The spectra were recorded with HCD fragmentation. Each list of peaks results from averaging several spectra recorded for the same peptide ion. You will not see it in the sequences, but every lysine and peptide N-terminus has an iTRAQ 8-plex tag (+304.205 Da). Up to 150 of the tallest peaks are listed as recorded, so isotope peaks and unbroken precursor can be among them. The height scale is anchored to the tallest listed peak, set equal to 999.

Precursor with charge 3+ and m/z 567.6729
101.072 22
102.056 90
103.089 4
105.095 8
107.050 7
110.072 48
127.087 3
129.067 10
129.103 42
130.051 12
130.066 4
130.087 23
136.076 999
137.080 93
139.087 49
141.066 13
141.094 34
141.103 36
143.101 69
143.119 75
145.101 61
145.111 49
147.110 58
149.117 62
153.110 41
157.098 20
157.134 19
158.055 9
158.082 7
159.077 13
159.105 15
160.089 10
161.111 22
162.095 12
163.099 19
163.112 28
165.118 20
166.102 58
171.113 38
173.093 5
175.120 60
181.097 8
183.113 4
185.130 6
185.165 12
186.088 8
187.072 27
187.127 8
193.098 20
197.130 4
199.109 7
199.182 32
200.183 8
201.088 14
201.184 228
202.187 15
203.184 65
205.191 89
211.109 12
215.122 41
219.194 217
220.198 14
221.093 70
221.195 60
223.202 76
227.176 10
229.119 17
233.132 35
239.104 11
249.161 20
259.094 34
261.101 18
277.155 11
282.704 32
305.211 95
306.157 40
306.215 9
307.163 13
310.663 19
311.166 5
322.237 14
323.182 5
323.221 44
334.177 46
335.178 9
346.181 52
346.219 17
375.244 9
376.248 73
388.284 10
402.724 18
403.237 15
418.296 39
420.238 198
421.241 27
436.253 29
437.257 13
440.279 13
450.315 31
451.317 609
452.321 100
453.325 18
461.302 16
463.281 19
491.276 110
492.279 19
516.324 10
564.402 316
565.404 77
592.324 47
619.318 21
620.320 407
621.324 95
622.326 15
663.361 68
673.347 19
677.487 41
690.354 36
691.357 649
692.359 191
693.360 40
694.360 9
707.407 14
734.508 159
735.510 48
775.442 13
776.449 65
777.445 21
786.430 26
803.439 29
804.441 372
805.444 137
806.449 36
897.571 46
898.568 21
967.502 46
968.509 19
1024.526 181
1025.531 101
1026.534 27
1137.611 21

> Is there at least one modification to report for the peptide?
No, there is none to report.

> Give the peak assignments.
136.08 immonium Y, 691.36 b4, 451.32 y1, 620.32 b3, 804.44 b5, 564.40 y2, 420.24 b1, 692.36 b4+i, 1024.53 b7, 734.51 y4, 805.44 b5+i, 491.28 b2, 1025.53 b7+i, 452.32 y1+i, 305.21 whole tag, 621.32 b3+i, 137.08 immonium Y+i, 102.06 immonium E, 565.40 y2+i, 143.12 internal GL-CO, 221.09 internal YG, 663.36 a4, 776.45 a5, 735.51 y4+i, 592.32 a3, 967.50 b6, 334.18 internal LYG, 897.57 y5, 677.49 y3, 693.36 b4+2i, 171.11 internal GL, 806.45 b5+2i, 282.70 y2^2, 199.18 internal LL-CO, 421.24 b1+i, 1026.53 b7+2i, 786.43 b5-H2O, 777.45 a5+i, 1137.61 b8, 898.57 y5+i, 249.16 internal LY-CO, 193.10 internal YG-CO, 463.28 a2, 157.13 internal AL-CO, 968.51 b6+i, 492.28 b2+i, 673.35 b4-H2O, 453.33 y1+2i, 622.33 b3+2i, 201.09 internal AE, 277.16 internal LY, 227.18 internal LL, 694.36 b4+3i, 335.18 internal LYG+i, 306.22 whole tag+i, 200.18 internal LL-CO+i, 185.13 internal AL, 173.09 internal AE-CO

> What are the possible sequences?
DAEALYGLLK [99%]

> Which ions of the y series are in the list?
y1, y2, y3, y4 and y5.

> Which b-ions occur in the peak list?
b1, b2, b3, b4, b5, b6, b7 and b8.

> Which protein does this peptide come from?
Signal recognition particle receptor FtsY (ftsY, P10121), residues 263 to 272.